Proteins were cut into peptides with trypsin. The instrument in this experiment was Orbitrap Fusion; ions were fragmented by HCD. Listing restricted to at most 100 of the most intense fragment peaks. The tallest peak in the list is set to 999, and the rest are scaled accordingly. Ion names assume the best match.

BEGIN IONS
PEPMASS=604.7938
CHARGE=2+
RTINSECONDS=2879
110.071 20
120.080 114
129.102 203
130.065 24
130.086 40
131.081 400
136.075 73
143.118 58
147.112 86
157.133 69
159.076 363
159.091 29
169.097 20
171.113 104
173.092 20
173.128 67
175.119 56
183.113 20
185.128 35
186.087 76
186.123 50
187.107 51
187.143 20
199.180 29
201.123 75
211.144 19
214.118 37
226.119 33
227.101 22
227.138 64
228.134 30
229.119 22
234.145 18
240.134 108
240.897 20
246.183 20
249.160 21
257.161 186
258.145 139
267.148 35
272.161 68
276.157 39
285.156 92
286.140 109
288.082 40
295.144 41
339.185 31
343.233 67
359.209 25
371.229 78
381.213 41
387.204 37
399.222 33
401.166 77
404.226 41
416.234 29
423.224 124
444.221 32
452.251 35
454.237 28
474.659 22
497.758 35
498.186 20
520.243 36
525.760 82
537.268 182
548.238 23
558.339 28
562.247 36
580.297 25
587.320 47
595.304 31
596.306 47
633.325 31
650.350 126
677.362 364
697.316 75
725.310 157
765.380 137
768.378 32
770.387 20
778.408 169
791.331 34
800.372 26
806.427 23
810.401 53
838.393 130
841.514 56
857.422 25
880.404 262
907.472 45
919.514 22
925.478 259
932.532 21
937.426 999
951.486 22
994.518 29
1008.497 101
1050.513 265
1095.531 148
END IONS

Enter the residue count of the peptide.
Length: 11 residues.

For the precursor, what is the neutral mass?
(m/z − 1.00728) × 2 = 1207.573 Da.

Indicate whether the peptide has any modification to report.
None.

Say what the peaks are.
147.112,y1 +K
276.157,y2 +E
423.224,y3 +F
537.268,y4 +N
650.350,y5 +I
765.380,y6 +D
880.404,y7 +D
937.426,y8 +G
1050.513,y9 +L
525.760,y9(2+)
159.076,b2 +SA
272.161,b3 +L
129.102,y1-H2O
130.086,y1-NH3
258.145,y2-H2O
520.243,y4-NH3
633.325,y5-NH3
131.081,a2
143.118,internal LG-CO
157.133,internal AL-CO
171.113,internal LG
185.128,internal AL
201.123,internal DI-CO
228.134,internal IN
229.119,internal DI
286.140,internal LGD
288.082,internal GDD
401.166,internal LGDD
120.080,F immonium

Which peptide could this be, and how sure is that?
1) SALGDDINFEK (almost certain, 99%)
Likely interfering peptide: AGGVFTPGAAFSK (2+), giving b3 186.087, y2 234.145, b4 285.156, y3 381.213, y4 452.251, y7 677.362, y8 778.408, y9 925.478